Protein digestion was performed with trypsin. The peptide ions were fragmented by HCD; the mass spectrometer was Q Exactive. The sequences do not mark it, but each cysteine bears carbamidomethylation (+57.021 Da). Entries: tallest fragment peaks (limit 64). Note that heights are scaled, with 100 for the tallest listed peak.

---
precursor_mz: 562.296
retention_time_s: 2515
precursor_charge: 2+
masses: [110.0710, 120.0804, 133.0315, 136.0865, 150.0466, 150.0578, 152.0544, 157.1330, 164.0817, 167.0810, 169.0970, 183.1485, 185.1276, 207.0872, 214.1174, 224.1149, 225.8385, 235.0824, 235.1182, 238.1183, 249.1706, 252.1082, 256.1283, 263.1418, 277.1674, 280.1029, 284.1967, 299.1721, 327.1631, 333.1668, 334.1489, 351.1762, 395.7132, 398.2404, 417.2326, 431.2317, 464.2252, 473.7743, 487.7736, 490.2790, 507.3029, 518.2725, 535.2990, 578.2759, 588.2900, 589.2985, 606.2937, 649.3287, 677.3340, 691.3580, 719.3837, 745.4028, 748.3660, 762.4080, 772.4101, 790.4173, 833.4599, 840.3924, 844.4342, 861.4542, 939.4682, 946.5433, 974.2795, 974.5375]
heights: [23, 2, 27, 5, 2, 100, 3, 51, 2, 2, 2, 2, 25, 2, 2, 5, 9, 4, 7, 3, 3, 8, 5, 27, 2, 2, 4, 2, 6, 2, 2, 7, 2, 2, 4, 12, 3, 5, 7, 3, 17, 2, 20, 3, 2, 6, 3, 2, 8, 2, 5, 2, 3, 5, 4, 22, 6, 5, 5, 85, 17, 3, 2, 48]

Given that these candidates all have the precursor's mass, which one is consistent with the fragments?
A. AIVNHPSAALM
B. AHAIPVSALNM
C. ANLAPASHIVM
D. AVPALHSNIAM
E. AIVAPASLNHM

AIVNHPSAALM, candidate A. b and y ion matches: 16 for A, 4 for B, 4 for C, 5 for D and 7 for E.

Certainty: 0.99
Labelled peaks:
ion	m/z
y1	150.0578
y2	263.1418
y6	589.2985
y8	840.3924
y9	939.4682
b2	185.1276
b3	284.1967
b4	398.2404
b5	535.2990
b7	719.3837
b8	790.4173
b8 2+	395.7132
b9	861.4542
b9 2+	431.2317
b10	974.5375
b10 2+	487.7736
b5-NH3	518.2725
b8-H2O	772.4101
b9-NH3	844.4342
a2	157.1330
a5	507.3029
a9	833.4599
a10	946.5433
internal-VN	214.1174
internal-NH-CO	224.1149
internal-HP	235.1182
internal-PSA-H2O	238.1183
internal-NH	252.1082
internal-PSA	256.1283
internal-PSAA	327.1631
internal-VNH	351.1762
imm H	110.0710